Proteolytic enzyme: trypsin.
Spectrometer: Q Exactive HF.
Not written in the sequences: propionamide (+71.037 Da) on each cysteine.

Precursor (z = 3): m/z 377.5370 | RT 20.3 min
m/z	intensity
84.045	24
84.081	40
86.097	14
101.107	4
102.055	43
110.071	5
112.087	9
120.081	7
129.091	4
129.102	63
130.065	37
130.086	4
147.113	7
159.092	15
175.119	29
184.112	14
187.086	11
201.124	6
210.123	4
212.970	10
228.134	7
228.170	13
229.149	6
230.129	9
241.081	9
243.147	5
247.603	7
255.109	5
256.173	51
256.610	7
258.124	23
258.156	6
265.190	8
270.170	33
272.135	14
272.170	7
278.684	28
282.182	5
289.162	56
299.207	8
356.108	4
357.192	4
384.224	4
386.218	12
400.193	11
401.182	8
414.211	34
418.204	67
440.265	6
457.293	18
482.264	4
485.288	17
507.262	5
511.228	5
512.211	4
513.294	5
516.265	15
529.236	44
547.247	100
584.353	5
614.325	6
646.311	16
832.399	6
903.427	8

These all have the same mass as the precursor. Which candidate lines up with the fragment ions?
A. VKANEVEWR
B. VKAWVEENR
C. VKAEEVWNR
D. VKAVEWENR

Option B: VKAWVEENR.

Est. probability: 99%
Peak labels: imm. E-H2O = 84.045 | imm. K-NH3 = 84.081 | imm. K = 101.107 | imm. E = 102.055 | imm. R-NH3 = 112.087 | imm. W = 159.092 | y1 = 175.119 | b2 = 228.170 | int(AW-CO) = 230.129 | b4++ = 243.147 | int(AW) = 258.124 | y2-NH3 = 272.135 | b3-NH3 = 282.182 | y2 = 289.162 | b3 = 299.207 | int(AWV) = 357.192 | int(KAW) = 386.218 | y3-H2O = 400.193 | y3-NH3 = 401.182 | y3 = 418.204 | a4 = 457.293 | b4 = 485.288 | y8-H2O++ = 507.262 | y8++ = 516.265 | y4-H2O = 529.236 | y4 = 547.247 | b5 = 584.353 | y5 = 646.311 | y6 = 832.399 | y7 = 903.427